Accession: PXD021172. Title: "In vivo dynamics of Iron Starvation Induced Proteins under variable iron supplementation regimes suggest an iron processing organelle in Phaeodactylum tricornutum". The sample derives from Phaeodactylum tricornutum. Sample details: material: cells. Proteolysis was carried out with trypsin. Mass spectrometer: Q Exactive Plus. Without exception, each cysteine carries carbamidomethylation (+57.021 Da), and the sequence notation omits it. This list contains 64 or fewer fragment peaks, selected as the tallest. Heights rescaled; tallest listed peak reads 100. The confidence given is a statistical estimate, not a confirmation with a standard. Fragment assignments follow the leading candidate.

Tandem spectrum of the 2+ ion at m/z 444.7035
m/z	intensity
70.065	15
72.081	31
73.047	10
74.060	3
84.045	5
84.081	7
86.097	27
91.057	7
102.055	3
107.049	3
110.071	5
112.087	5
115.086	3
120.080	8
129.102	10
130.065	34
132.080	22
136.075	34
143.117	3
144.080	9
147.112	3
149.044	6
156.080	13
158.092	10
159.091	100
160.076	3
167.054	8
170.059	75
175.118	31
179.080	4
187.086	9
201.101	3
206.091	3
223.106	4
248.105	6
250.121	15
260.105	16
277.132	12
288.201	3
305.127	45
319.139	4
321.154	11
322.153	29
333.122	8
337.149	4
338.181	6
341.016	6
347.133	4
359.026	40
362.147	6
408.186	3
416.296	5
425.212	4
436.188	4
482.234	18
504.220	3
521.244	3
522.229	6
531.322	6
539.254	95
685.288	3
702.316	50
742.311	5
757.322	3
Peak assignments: {"175.118": "y1", "338.181": "y2", "425.212": "y3", "482.234": "y4", "539.254": "y5", "702.316": "y6", "158.092": "y1-NH3", "321.154": "y2-NH3", "408.186": "y3-NH3", "521.244": "y5-H2O", "522.229": "y5-NH3", "685.288": "y6-NH3", "322.153": "a2", "436.188": "prec-NH3++", "112.087": "imm R-NH3", "136.075": "imm Y", "159.091": "imm W"}
Proposed sequence: WYGGSYR
Assignment confidence: confident
Modified residues: none
Bonds covered: 6 of 6
From protein: 40S ribosomal protein S19 (PTTT1_LOCUS40327, A0A8J9X714)
Location: 82-88
Protein's organism: Phaeodactylum tricornutum
Order not shown by the fragments: none